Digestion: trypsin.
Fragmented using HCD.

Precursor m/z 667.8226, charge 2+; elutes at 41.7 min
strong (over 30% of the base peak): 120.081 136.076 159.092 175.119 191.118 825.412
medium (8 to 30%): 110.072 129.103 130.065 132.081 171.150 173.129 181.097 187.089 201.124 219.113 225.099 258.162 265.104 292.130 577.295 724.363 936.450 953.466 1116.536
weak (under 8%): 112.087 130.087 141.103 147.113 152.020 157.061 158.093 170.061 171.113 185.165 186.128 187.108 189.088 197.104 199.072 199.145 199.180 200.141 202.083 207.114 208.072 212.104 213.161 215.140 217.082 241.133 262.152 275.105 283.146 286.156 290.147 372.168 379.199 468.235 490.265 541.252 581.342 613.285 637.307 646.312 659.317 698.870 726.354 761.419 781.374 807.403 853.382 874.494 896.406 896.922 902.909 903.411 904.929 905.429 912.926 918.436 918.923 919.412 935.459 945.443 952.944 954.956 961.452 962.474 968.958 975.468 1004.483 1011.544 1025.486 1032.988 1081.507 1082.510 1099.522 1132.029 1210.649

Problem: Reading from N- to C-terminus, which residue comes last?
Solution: Arginine, i.e. R.

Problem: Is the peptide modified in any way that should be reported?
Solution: Modifications to report: none.

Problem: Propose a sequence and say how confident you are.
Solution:
  AFYQTFSSIDR (confidence 99%)

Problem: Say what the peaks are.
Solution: 112.087 -> imm R-NH3, 120.081 -> imm F, 136.076 -> imm Y, 158.093 -> y1-NH3, 173.129 -> SI-CO internal, 175.119 -> y1, 191.118 -> a2, 201.124 -> SI internal, 219.113 -> b2, 290.147 -> y2, 292.130 -> YQ internal, 468.235 -> y8-H2O++, 490.265 -> y4, 577.295 -> y5, 724.363 -> y6, 807.403 -> y7-H2O, 825.412 -> y7, 935.459 -> y8-H2O, 936.450 -> y8-NH3, 953.466 -> y8, 1116.536 -> y9

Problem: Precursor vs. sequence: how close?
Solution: The deviation from the calculated m/z of 667.8224 is +0.3 ppm.

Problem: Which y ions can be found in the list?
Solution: y1, y2, y4, y5, y6, y7, y8 and y9.

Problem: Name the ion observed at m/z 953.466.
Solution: m/z: 953.466 | Ion: y8 | Description: the last 8 residues (QTFSSIDR), charge 1+

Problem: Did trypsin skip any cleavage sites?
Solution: None present.